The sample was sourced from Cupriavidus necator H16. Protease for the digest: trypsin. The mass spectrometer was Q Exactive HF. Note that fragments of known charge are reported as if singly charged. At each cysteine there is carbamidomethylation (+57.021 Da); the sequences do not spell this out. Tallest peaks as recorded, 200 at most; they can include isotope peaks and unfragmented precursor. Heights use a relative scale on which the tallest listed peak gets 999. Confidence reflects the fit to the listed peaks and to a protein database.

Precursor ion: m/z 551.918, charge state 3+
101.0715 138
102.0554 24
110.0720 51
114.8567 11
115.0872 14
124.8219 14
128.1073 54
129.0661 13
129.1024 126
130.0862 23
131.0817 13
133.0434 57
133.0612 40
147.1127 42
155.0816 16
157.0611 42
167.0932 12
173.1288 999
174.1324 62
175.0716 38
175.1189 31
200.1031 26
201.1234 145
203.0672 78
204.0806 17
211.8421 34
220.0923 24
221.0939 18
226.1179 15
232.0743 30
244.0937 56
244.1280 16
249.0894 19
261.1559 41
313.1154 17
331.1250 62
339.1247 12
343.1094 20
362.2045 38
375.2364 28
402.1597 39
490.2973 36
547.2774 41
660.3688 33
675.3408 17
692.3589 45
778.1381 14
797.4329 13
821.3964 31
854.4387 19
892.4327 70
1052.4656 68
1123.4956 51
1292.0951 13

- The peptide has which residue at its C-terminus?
  K = lysine.

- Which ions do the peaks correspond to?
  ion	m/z
y(1)	147.1127
y(2)	261.1559
y(2)++	131.0817
y(3)	362.2045
y(4)	490.2973
y(6)	692.3589
y(7)	821.3964
y(8)	892.4327
y(9)	1052.4656
y(10)	1123.4956
b(2)	201.1234
y(1)-H2O	129.1024
y(1)-NH3	130.0862
y(2)-NH3	244.1280
a(2)	173.1288
int. SD-CO	175.0716
int. QA	200.1031
int. SD	203.0672
int. AC-CO	204.0806
int. AC	232.0743
int. DQ	244.0937
int. SDQ-H2O	313.1154
int. SDQ	331.1250
int. SDQA	402.1597
imm Q	101.0715
imm E	102.0554
imm C(cam)	133.0434
a(2) M+1	174.1324

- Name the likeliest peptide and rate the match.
  SLSDQACAESDKTNK - 99%

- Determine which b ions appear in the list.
  b2.